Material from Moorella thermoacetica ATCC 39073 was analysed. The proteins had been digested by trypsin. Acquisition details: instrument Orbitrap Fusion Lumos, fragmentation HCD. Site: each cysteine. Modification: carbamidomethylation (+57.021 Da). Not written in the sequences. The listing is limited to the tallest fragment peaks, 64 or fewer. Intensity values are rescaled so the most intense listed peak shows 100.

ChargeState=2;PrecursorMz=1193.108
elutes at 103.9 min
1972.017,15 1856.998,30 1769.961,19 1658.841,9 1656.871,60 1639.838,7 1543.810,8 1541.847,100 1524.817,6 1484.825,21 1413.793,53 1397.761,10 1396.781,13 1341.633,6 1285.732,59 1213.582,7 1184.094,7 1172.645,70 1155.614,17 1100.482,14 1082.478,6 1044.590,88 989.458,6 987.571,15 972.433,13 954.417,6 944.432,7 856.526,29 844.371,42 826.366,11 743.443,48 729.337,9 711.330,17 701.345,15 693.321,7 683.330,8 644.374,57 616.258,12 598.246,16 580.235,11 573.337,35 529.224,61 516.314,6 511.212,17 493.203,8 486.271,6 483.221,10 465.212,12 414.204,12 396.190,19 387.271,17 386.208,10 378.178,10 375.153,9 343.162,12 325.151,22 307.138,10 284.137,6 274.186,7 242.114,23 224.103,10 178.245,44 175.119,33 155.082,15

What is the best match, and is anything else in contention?
PGSTADSLDGAQLQGMIVAGELVR [0.99]

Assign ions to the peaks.
mz,ion
155.082,b2
175.119,y1
224.103,b3-H2O
242.114,b3
274.186,y2
325.151,b4-H2O
343.162,b4
375.153,internal-STAD
387.271,y3
396.190,b5-H2O
414.204,b5
511.212,b6-H2O
516.314,y4
529.224,b6
573.337,y5
598.246,b7-H2O
616.258,b7
644.374,y6
701.345,a8
711.330,b8-H2O
729.337,b8
743.443,y7
826.366,b9-H2O
844.371,b9
856.526,y8
944.432,a11
954.417,b11-H2O
972.433,b11
987.571,y9
1044.590,y10
1082.478,b12-H2O
1100.482,b12
1155.614,y11-NH3
1172.645,y11
1184.094,prec-H2O²⁺
1213.582,b13
1285.732,y12
1341.633,b14
1413.793,y13
1484.825,y14
1524.817,y15-NH3
1541.847,y15
1639.838,y16-NH3
1656.871,y16
1769.961,y17
1856.998,y18
1972.017,y19

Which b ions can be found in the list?
b2, b3, b4, b5, b6, b7, b8, b9, b11, b12, b13 and b14.